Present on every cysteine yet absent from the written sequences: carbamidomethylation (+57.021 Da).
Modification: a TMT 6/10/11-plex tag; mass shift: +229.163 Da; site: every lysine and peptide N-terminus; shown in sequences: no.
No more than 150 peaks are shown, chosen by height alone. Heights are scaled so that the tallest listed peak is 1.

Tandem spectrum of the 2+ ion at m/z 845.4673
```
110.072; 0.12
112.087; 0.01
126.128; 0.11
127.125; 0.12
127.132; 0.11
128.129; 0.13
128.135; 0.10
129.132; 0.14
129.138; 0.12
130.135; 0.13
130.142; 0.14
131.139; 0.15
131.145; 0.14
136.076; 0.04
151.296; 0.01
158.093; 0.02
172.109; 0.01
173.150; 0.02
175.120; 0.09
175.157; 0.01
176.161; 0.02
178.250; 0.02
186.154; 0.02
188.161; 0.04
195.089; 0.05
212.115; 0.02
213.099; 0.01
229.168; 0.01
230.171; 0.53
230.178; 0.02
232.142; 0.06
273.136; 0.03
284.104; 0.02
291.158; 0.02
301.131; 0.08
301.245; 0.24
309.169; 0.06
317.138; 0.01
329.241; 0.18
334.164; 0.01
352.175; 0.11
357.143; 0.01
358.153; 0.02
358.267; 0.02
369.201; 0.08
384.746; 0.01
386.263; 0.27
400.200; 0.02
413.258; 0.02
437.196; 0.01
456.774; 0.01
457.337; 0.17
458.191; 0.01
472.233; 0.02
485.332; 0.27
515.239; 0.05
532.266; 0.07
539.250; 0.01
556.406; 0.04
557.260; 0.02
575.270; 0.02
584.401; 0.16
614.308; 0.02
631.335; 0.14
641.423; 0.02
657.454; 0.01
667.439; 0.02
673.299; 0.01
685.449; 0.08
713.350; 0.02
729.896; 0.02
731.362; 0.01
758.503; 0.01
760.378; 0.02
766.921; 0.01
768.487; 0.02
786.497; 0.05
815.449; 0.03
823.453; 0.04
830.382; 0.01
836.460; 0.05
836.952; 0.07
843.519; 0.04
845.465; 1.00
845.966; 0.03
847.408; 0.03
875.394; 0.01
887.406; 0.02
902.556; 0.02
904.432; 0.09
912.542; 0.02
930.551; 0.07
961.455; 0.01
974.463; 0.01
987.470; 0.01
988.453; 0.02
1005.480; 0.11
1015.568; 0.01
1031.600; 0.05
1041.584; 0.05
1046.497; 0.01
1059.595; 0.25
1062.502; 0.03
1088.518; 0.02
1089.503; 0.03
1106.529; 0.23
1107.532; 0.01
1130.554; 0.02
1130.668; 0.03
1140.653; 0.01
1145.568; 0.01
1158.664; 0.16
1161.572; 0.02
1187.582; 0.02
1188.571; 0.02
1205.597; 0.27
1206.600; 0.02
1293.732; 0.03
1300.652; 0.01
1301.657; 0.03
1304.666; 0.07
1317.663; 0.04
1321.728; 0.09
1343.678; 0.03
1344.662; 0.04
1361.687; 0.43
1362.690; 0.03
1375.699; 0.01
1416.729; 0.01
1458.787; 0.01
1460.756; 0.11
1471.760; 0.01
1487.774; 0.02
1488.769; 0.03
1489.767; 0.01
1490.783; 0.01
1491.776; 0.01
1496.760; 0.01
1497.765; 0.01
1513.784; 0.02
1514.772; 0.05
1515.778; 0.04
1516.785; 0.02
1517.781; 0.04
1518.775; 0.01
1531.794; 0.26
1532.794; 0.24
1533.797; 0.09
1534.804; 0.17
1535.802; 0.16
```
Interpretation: VGVVTTGSEVYHGR
Estimated confidence: high
Runners-up: none found
Modifications: only the fixed ones
Chemical formula: C71[13C]4H121N20[15N]O23
Calculated monoisotopic mass: 1688.9049 Da
Precursor mass error: +9.0 ppm
Share of listed intensity explained: 78%
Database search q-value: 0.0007
Organism: Desulfitobacterium hafniense
Precursor neutral mass: 1688.920 Da
Peak annotations:
- 110.072: Imm-H
- 112.087: Imm-R-NH3
- 126.128: tag reporter
- 127.125: tag reporter
- 127.132: tag reporter
- 128.129: tag reporter
- 128.135: tag reporter
- 129.132: tag reporter
- 129.138: tag reporter
- 130.135: tag reporter
- 130.142: tag reporter
- 131.139: tag reporter
- 131.145: tag reporter
- 136.076: Imm-Y
- 158.093: y1-NH3
- 175.120: y1
- 195.089: HG internal
- 230.171: tag ion
- 232.142: y2
- 273.136: YH-CO internal
- 301.131: YH internal
- 301.245: a1
- 329.241: b1
- 352.175: y3-NH3
- 358.153: YHG internal
- 358.267: a2
- 369.201: y3
- 386.263: b2
- 400.200: VYH internal
- 457.337: a3
- 485.332: b3
- 515.239: y4-NH3
- 532.266: y4
- 556.406: a4
- 584.401: b4
- 614.308: y5-NH3
- 631.335: y5
- 657.454: a5
- 667.439: b5-H2O
- 685.449: b5
- 729.896: b12^2+
- 758.503: a6
- 760.378: y6
- 768.487: b6-H2O
- 786.497: b6
- 830.382: y7-NH3
- 836.460: parent-H2O^2+
- 836.952: parent-NH3^2+
- 843.519: b7
- 845.465: parent^2+
- 845.966: parent^2+ iso1
- 847.408: y7
- 887.406: y8-NH3
- 902.556: a8
- 904.432: y8
- 912.542: b8-H2O
- 930.551: b8
- 987.470: y9-H2O
- 988.453: y9-NH3
- 1005.480: y9
- 1031.600: a9
- 1041.584: b9-H2O
- 1059.595: b9
- 1088.518: y10-H2O
- 1089.503: y10-NH3
- 1106.529: y10
- 1107.532: y10 iso1
- 1130.668: a10
- 1140.653: b10-H2O
- 1158.664: b10
- 1187.582: y11-H2O
- 1188.571: y11-NH3
- 1205.597: y11
- 1206.600: y11 iso1
- 1293.732: a11
- 1304.666: y12
- 1321.728: b11
- 1343.678: y13-H2O
- 1344.662: y13-NH3
- 1361.687: y13
- 1362.690: y13 iso1
- 1458.787: b12

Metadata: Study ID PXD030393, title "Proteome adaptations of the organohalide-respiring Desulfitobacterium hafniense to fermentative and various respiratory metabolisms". The sample was taken from Desulfitobacterium hafniense DCB-2. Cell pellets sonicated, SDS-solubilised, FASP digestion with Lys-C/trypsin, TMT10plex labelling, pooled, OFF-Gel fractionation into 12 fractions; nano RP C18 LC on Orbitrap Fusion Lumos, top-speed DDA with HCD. Recorded for this sample: strain: DCB-2; material: cells; extract: OFF-Gel peptide fraction; fraction: 10. The proteins had been digested by trypsin. These are HCD spectra acquired on Orbitrap Fusion Lumos.